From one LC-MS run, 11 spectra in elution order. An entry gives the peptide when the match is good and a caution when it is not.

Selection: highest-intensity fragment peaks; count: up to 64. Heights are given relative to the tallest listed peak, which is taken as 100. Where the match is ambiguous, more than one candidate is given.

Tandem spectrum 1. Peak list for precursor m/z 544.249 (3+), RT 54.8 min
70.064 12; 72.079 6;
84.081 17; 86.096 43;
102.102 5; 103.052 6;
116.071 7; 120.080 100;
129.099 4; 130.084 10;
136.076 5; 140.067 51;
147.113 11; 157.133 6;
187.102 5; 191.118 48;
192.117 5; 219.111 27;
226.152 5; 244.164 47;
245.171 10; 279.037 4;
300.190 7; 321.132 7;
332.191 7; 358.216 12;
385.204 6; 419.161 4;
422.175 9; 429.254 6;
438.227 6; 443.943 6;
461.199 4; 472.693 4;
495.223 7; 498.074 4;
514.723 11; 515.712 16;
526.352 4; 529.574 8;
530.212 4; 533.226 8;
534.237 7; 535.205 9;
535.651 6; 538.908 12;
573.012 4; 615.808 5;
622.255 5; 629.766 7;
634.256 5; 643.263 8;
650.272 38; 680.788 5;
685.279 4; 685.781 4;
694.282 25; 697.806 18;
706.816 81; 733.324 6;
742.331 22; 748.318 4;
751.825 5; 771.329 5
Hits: unknown

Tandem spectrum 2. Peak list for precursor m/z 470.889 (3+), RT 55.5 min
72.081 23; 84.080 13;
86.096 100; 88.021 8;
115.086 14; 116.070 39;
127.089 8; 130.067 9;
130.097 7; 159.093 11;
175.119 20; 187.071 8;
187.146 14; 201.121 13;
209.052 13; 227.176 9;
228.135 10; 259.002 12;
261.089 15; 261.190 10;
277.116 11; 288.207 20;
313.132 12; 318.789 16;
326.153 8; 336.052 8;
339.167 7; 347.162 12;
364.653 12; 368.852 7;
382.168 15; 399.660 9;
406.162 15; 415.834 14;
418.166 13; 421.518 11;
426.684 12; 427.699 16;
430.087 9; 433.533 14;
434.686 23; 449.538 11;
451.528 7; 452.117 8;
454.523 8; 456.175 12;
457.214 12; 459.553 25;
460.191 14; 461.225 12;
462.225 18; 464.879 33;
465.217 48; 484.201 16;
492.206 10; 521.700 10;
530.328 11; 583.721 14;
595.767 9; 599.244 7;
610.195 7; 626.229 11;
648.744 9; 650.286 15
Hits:
* LSNLDDANEIIR and a calcium ion in place of two protons (+37.947 Da), position not fixed by the fragments, probability 0.40
* something else, probability 0.60
Ion assignments:
86.096	L/I immonium
465.217	p-NH3+++
464.879	p-H2O+++
175.119	y1+
288.207	y2+
201.121	b2+
530.328	y4+
492.206	y8++

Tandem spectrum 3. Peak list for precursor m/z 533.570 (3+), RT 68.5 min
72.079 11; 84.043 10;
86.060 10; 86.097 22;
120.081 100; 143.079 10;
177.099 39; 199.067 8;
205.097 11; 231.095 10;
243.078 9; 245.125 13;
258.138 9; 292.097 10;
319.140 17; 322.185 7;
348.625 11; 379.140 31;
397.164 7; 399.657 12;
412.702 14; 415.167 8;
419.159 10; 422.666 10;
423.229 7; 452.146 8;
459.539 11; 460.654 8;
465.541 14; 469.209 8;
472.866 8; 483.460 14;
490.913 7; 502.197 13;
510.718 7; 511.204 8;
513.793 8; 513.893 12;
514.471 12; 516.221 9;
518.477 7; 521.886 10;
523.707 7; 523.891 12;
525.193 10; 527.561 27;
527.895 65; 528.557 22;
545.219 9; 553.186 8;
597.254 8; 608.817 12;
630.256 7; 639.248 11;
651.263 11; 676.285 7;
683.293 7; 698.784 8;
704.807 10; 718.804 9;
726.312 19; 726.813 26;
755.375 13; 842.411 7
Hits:
* FGNTLADSGFQTFR plus a calcium ion in place of two protons (+37.947 Da), site not determined, probability 0.60
* something else, probability 0.40
Ion assignments:
120.081	F immonium
527.895	p-NH3+++
177.099	a2+
527.561	p-H2O+++
726.813	y13++ 13C
86.097	L/I immonium
726.312	y13++
319.140	b3+
412.702	y7-H2O++
755.375	y6+
205.097	b2+
84.043	Q-NH3 immonium
423.229	y3+
322.185	y2+
842.411	y7+

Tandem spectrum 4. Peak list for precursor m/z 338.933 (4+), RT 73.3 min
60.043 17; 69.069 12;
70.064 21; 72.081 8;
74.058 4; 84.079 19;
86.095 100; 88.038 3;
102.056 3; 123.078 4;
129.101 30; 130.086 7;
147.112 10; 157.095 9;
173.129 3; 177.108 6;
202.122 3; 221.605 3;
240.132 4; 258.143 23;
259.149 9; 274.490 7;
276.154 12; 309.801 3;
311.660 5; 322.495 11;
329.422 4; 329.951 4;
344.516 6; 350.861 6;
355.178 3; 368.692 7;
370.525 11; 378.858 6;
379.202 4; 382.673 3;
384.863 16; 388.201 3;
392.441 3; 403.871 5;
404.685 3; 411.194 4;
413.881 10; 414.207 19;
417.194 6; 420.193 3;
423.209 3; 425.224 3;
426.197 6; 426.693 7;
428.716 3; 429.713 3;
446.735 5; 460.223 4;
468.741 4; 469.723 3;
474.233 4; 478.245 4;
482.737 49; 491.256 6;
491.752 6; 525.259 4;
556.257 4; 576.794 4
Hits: unidentified

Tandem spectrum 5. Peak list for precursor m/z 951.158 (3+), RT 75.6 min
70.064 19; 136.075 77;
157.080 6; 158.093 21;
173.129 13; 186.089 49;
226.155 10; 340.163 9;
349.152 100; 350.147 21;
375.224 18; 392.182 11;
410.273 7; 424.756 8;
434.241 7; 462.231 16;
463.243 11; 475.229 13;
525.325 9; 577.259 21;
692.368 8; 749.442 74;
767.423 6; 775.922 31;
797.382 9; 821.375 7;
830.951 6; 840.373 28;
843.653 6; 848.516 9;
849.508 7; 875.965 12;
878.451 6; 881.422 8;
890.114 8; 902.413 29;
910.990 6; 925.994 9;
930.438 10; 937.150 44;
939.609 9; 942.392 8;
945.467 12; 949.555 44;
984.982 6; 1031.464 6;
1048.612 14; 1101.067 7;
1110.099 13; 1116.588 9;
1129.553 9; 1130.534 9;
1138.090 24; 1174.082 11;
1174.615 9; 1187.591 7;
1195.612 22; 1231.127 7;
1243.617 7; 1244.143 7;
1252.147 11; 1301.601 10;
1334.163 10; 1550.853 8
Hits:
* NAYLDGPK[Carbamyl]EAAQPAGNYVTVPLNIHR, probability 0.30
* something else, probability 0.70
Ion assignments:
349.152	b3+
136.075	Y immonium
749.442	y6+
186.089	b2+
949.555	y8+
775.922	y14++
902.413	b17++
1138.090	y21++
1195.612	y22++
158.093	a2+
577.259	b5+
70.064	P immonium
375.224	y6++
462.231	b4+
1048.612	y9+
945.467	p-NH3+++
1252.147	y23++
392.182	int. YLD
1301.601	b12+
848.516	y7+
1550.853	y14+
424.756	y7++
434.241	a4+
1243.617	y23-NH3++
1101.067	y20-NH3++
830.951	y15-H2O++
1031.464	b9+
767.423	y14-NH3++
910.990	y17++

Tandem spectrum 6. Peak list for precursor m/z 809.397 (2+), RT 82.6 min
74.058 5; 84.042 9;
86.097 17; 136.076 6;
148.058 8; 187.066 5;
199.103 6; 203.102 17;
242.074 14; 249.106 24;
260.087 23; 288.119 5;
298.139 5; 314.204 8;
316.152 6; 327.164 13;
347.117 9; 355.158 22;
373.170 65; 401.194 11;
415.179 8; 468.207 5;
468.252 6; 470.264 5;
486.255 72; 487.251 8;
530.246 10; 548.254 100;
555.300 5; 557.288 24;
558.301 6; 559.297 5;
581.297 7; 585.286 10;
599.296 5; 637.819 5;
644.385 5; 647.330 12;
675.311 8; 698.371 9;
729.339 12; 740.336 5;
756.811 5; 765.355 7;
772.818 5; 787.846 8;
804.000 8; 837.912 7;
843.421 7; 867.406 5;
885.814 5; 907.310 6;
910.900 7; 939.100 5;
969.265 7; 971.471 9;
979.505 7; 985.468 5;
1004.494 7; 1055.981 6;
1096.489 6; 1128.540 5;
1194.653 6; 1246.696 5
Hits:
* [Carbamyl]-ESIIAGDIEVPTTTE, probability 0.90
Mods: carbamylation on the N-terminus | Backbone bonds with an ion: 10 of 14 | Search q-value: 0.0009
Ion assignments:
548.254	y5+
486.255	b4+
373.170	b3+
557.288	b5+
249.106	y2+
260.087	b2+
355.158	b3-H2O+
203.102	int. TT
86.097	L/I immonium
242.074	b2-H2O+
729.339	b7+
647.330	y6+
530.246	y5-H2O+
971.471	b9+
314.204	int. SII
415.179	int. GDIE
148.058	y1+
1004.494	y9+
468.252	b4-H2O+

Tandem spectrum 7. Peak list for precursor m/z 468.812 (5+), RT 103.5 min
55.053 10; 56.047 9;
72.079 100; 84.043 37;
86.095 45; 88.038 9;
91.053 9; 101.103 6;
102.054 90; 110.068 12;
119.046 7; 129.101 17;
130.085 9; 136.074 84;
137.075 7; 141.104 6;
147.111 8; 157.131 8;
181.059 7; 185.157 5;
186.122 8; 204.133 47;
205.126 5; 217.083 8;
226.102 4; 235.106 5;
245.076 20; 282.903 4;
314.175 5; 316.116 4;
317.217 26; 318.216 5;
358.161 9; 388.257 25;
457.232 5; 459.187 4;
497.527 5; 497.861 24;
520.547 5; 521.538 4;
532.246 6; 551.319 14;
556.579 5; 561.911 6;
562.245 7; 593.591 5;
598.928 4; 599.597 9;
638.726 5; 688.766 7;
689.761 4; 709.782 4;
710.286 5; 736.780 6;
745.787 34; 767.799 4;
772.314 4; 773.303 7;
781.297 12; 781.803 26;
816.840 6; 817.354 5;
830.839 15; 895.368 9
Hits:
* DELVAEAEDHIDDAVEYAIGK + a potassium ion in place of a proton (+37.956 Da) (site open), probability 0.90
Ion assignments:
72.079	V immonium
102.054	E immonium
136.074	Y immonium
204.133	y2+
86.095	L/I immonium
84.043	E-H2O immonium
745.787	b13++
317.217	y3+
388.257	y4+
245.076	b2+
129.101	y1-H2O+
830.839	b15++
551.319	y5+
781.297	b14++
358.161	b3+
130.085	y1-NH3+
895.368	b16++
88.038	a1+
217.083	a2+
147.111	y1+
186.122	y2-H2O+
137.075	Y immonium 13C
736.780	b13-H2O++
532.246	y10-NH3++
457.232	b4+
235.106	int. YA
316.116	int. AED
772.314	b14-H2O++

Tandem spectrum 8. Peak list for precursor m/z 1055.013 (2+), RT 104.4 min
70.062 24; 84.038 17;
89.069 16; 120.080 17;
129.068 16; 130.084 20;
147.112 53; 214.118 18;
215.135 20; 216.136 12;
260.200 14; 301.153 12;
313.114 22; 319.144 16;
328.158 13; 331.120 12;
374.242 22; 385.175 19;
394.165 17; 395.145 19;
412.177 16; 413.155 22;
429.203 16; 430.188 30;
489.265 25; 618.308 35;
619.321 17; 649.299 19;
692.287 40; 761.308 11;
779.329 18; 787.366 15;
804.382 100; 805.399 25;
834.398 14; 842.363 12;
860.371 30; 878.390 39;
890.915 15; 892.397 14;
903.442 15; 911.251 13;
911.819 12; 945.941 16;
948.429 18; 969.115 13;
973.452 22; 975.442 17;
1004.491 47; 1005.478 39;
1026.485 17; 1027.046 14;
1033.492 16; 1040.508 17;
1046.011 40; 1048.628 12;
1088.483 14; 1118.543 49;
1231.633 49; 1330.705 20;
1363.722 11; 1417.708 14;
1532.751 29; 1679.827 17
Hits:
* VNN[Deamidated]TFDSVLNTVWEDNLK, probability 0.70
* VN[Deamidated]NTFDSVLNTVWEDNLK, probability 0.05
* something else, probability 0.25
The doubt is over which residue is modified.
Ion assignments (first sequence):
804.382	y6+
147.112	y1+
1231.633	y10+
1118.543	y9+
1004.491	y8+
692.287	b6+
1046.011	p-H2O++
1005.478	y17++
878.390	b8+
618.308	y5+
430.188	b4+
860.371	b8-H2O+
1532.751	y13+
489.265	y4+
374.242	y3+
973.452	b9-H2O+
1330.705	y11+
779.329	b7+
214.118	b2+
120.080	F immonium
1679.827	y14+
412.177	b4-H2O+
787.366	y6-NH3+
903.442	y7+
1088.483	b10-NH3+
260.200	y2+
1417.708	y12+
301.153	a3+
761.308	b7-H2O+

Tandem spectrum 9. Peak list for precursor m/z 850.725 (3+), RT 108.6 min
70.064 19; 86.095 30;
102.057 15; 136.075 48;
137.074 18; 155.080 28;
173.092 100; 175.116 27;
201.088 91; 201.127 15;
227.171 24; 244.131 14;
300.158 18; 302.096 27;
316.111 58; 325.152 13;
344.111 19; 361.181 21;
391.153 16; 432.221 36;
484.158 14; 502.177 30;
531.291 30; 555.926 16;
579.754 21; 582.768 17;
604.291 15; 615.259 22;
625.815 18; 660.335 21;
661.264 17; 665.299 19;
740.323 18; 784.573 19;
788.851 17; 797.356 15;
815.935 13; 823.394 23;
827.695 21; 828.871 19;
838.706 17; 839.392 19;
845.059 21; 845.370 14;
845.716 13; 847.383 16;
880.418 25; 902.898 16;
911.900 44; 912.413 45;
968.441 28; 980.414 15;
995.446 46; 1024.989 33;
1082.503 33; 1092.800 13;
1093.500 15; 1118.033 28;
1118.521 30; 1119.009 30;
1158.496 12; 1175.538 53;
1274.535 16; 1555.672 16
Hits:
* AEDADLLETILADYDGYEVAGER with a sodium ion in place of a proton (+21.982 Da) (unlocalised), probability 0.90
Ion assignments:
173.092	a2+
201.088	b2+
316.111	b3+
1175.538	y21++
136.075	Y immonium
995.446	y9+
911.900	y16++
432.221	y4+
1082.503	y19++
1024.989	y18++
531.291	y5+
86.095	L/I immonium
502.177	b5+
968.441	y17++
1118.033	y20++
175.116	y1+
302.096	int. DAD
880.418	y8+
823.394	y7+
615.259	b6+
579.754	y10++
660.335	y6+
845.059	p-NH3+++
361.181	y3+
839.392	b8-H2O+
740.323	y13++
902.898	y16-H2O++
847.383	y15++
484.158	b5-H2O+
1158.496	y10+

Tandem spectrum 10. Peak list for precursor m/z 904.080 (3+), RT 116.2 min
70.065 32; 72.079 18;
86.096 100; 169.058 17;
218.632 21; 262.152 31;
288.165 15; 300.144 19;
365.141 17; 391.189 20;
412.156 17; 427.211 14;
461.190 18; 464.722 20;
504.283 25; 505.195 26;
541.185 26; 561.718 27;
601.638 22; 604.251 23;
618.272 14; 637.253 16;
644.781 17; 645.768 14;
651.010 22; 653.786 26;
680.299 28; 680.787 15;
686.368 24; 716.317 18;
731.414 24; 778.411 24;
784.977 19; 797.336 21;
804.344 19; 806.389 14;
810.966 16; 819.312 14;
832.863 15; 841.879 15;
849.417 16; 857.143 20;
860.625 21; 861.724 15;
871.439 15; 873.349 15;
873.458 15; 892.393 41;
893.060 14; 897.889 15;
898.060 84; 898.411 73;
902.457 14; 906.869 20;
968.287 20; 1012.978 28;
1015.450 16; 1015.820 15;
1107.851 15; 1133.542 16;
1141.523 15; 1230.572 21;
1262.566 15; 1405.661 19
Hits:
* QDGQEQADDIIAAAESDAENILESR plus a sodium ion in place of a proton (+21.982 Da), site not determined, probability 0.40
* something else, probability 0.60
Ion assignments:
86.096	L/I immonium
898.060	p-H2O+++
898.411	p-NH3+++
262.152	y2+
1012.978	y19++
541.185	b5-NH3+
504.283	y4+
731.414	y6+
391.189	y3+
1133.542	y10+
1141.523	y21++
1262.566	y11+

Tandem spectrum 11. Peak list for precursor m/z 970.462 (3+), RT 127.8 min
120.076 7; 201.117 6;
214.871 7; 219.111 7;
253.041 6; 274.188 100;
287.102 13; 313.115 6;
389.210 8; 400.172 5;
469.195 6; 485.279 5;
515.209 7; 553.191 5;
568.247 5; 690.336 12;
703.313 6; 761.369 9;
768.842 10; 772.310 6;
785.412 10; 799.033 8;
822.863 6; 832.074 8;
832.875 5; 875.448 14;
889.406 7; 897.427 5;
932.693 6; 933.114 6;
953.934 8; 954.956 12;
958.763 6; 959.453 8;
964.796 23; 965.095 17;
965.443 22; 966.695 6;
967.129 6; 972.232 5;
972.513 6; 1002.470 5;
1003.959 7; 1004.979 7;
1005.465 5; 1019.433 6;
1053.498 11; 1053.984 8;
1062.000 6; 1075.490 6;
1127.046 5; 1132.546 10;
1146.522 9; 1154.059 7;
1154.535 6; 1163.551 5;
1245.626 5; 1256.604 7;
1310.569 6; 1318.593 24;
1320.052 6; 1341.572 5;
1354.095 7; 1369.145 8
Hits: unassigned

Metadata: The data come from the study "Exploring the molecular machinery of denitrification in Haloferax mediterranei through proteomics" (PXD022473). Organism: Haloferax mediterranei ATCC 33500. Experimental condition: strain: R-4 (ATCC 33500); material: membrane fraction (detergent micelles); genotype: wild type; treatment: anaerobic with 50 mM nitrate (denitrifying); time: 6 days anaerobic incubation; medium: 20% salt water with 0.5% yeast extract; extract: Triton X-100 solubilised membrane proteins; method: reversed-phase peptide LC, positive ESI QTOF, Auto MS/MS. Proteolysis was carried out with trypsin. Fragmentation was carried out by CID.